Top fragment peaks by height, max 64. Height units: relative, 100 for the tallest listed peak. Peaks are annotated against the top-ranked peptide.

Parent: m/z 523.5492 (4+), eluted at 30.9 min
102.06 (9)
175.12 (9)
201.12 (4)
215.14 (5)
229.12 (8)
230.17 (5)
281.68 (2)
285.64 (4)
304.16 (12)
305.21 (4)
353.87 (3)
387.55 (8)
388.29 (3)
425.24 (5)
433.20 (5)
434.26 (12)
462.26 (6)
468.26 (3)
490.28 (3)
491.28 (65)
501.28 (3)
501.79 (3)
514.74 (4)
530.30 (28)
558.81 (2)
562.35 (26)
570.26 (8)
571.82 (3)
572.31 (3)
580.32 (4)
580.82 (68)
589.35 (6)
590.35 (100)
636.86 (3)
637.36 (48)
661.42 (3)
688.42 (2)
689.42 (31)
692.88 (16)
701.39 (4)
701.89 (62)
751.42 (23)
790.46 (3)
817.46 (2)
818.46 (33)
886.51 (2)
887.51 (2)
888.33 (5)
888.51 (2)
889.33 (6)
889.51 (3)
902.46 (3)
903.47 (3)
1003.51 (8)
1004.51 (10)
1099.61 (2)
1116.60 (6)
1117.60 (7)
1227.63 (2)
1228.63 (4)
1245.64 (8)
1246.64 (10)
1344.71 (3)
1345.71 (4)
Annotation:
102.06 → E immonium
175.12 → y1
201.12 → internal VE-CO
215.14 → internal IT
229.12 → internal VE
285.64 → y4²⁺
304.16 → y2
305.21 → tag ion
353.87 → y6³⁺
387.55 → y7³⁺
425.24 → y8³⁺
433.20 → y3
434.26 → b1
468.26 → y9³⁺
491.28 → b2
501.28 → y10³⁺
501.79 → y5²⁺
530.30 → y6²⁺
562.35 → a3
570.26 → y4
571.82 → y7-H2O²⁺
572.31 → y7-NH3²⁺
580.82 → y7²⁺
590.35 → b3
637.36 → y8²⁺
661.42 → a4
689.42 → b4
692.88 → y9-H2O²⁺
701.89 → y9²⁺
751.42 → y10²⁺
790.46 → a5
818.46 → b5
Top hit: [+304.2071]-EGVVEITGK[+304.2071]HEER (0.99)
PTMs: a TMTpro tag on the N-terminus and a TMTpro tag on K9 | Calculated monoisotopic mass: 2090.1617 Da | Precursor mass error: +2.9 ppm | Explained intensity: 82% | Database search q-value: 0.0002

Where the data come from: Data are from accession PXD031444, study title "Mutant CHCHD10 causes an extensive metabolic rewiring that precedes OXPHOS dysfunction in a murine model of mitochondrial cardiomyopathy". Biological source: Mus musculus. Recorded for this sample: material: heart. Digestion of the proteins employed trypsin. Which instrument and fragmentation? Orbitrap Fusion Lumos and HCD.